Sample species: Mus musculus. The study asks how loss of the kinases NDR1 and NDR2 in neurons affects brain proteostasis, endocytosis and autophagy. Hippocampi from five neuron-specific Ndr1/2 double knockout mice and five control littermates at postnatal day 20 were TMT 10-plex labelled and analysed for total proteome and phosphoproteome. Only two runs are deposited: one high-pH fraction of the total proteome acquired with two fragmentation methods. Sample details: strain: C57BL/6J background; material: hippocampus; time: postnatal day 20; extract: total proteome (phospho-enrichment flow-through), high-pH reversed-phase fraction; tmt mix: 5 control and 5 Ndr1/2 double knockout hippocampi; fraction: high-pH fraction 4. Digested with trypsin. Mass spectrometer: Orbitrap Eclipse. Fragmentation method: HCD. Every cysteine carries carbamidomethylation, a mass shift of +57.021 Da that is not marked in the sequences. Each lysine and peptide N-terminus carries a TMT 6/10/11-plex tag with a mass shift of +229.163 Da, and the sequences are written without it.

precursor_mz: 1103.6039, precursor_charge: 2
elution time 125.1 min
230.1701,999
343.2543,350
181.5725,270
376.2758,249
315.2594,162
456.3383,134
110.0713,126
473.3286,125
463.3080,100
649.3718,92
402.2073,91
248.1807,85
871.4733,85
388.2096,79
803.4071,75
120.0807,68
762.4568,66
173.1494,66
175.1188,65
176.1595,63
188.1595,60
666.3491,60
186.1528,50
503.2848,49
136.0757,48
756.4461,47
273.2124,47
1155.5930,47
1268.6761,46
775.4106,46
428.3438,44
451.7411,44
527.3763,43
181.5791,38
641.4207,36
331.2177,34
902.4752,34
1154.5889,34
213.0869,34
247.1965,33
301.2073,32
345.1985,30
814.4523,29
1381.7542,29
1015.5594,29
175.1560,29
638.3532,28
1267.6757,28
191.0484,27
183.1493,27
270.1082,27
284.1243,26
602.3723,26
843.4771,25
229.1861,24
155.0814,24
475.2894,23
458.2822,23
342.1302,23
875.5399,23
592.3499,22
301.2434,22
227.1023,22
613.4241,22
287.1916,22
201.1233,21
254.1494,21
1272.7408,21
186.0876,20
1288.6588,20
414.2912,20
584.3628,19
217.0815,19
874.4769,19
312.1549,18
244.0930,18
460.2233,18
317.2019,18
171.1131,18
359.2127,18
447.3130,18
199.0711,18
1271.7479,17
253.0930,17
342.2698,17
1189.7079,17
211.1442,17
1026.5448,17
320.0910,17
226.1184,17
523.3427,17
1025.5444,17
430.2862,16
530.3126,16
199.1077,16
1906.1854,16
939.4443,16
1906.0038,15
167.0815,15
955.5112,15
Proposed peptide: LIANDDM(ox)AELLLGESK 99%
Molecular formula: C90[13C]8H166N20[15N]2O32S | Theoretical neutral mass: 2205.1968 Da | Mass error: -1.6 ppm | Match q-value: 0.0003 | Protein: Tetratricopeptide repeat protein 7B (Ttc7b, E9Q6P5) | Species: Mus musculus | Order not fixed by the main ion series: M7-L10
Peak labels:
- 230.1701: whole tag
- 343.2543: b1
- 376.2758: y1
- 315.2594: a1
- 456.3383: b2
- 463.3080: y2
- 649.3718: y4
- 871.4733: b6
- 762.4568: y5
- 756.4461: b5
- 1155.5930: b9-CH4SO M+1
- 428.3438: a2
- 527.3763: b3
- 641.4207: b4
- 1154.5889: b9-CH4SO
- 1267.6757: b10-CH4SO
- 843.4771: a6
- 875.5399: y6
- 592.3499: y3
- 613.4241: a4
- 1272.7408: y10-CH4SO M+1
- 1271.7479: y10-CH4SO
- 1026.5448: b8-CH4SO M+1
- 1025.5444: b8-CH4SO